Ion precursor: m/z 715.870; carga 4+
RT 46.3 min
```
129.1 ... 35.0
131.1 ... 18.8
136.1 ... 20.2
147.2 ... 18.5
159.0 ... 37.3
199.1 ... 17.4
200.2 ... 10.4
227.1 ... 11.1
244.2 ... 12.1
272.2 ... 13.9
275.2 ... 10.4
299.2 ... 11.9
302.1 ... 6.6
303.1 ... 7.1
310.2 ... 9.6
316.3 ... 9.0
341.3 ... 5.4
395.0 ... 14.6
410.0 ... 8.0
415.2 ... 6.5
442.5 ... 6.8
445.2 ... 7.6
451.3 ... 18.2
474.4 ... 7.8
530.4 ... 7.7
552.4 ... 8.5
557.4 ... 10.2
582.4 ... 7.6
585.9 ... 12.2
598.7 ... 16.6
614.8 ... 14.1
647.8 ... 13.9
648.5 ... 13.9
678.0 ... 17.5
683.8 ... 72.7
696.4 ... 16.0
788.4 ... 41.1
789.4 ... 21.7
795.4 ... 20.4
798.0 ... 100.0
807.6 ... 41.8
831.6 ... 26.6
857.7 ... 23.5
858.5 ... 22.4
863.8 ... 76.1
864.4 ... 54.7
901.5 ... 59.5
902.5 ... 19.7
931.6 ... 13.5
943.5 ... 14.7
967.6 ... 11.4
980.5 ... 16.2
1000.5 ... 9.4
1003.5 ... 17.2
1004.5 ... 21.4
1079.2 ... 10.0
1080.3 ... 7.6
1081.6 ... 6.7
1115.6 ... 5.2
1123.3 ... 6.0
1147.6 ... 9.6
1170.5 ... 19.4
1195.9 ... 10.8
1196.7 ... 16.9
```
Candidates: {"SALPTPHEIRN[Deamidated]HLDDYVIGQEQAKK": 0.75, "SALPTPHEIR[Deamidated]NHLDDYVIGQEQAKK": 0.10}
Fragment annotation under the best match:
y20+++ 798.0
y22+++ 863.8
y8 901.5
y7 788.4
b2 159.0
y1-H2O 129.1
y21+++ 831.6
y7 isotope 789.4
immonium Y 136.1
y8 isotope 902.5
a2 131.1
y1 147.2
y8++ 451.3
b12++ 678.0
b17++ 980.5
y7++ 395.0
b3 272.2
a3 244.2
y20++ 1195.9
y2 275.2
y18++ 1079.2
y19++ 1147.6
y9 1000.5
y4 474.4
y10++ 582.4
y5++ 302.1
a4 341.3

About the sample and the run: Enzyme: trypsin. Tandem mass spectra were obtained on Orbitrap Fusion by means of HCD fragmentation. Fragment m/z values are accurate only to about 0.5.